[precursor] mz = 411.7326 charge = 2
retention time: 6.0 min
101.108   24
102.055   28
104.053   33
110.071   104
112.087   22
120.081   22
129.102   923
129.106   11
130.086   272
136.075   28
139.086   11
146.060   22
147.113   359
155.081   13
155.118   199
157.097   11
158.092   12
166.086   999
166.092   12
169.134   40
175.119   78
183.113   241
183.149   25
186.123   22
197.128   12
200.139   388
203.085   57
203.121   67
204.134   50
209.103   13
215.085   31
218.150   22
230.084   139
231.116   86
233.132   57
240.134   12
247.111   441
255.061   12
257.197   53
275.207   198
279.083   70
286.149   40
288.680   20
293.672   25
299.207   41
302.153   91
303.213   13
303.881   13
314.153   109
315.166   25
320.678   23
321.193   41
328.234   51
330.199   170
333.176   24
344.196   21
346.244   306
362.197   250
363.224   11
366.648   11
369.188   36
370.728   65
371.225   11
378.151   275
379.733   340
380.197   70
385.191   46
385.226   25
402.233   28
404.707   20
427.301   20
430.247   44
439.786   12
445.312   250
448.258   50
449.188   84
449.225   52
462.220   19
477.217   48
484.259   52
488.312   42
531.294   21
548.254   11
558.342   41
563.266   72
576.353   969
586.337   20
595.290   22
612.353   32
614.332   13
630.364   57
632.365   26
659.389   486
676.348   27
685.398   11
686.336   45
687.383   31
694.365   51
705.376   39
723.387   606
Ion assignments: K immonium = 101.108, M immonium = 104.053, y1-H2O = 129.102, y1-NH3 = 130.086, y1 = 147.113, b2-CH4SO = 183.113, b2 = 247.111, y2-H2O = 257.197, y2 = 275.207, y5²⁺ = 288.680, int. VAK = 299.207, int. MVA = 302.153, b3-CH4SO = 314.153, y3-H2O = 328.234, y6-CH4SO²⁺ = 330.199, y3 = 346.244, y6²⁺ = 362.197, b3 = 378.151, prec-CH4SO²⁺ = 379.733, y4-H2O = 427.301, int. MVAK = 430.247, y4 = 445.312, int. M[Oxidation]MVA = 449.188, a4 = 449.225, b4 = 477.217, b5-CH4SO = 484.259, b5 = 548.254, y5 = 576.353, b6-CH4SO = 612.353, y6-CH4SO = 659.389, b6 = 676.348, y6 = 723.387
Ranked matches:
1. VM[Oxidation]MVAKK (prob. 0.99)
Modified residues: oxidation on M2; Formula: C35H67N9O9S2; Theoretical neutral mass: 821.4503 Da; Intensity explained: 64%; From protein: Protein disulfide-isomerase A3 (PDIA3, P30101); Position in protein: 283-289; Protein's organism: Homo sapiens; Observed mass: 821.451 Da

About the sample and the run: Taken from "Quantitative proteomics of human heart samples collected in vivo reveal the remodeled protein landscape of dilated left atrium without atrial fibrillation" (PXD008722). The sample comes from Homo sapiens. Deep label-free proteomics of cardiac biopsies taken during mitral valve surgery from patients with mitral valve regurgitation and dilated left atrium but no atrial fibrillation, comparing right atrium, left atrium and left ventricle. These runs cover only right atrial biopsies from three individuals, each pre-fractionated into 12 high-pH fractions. The sample: material: right atrium biopsy; clinical group: mitral valve regurgitation; fraction: 7. Cleavage enzyme: trypsin. How were the spectra acquired? On Q Exactive, using HCD.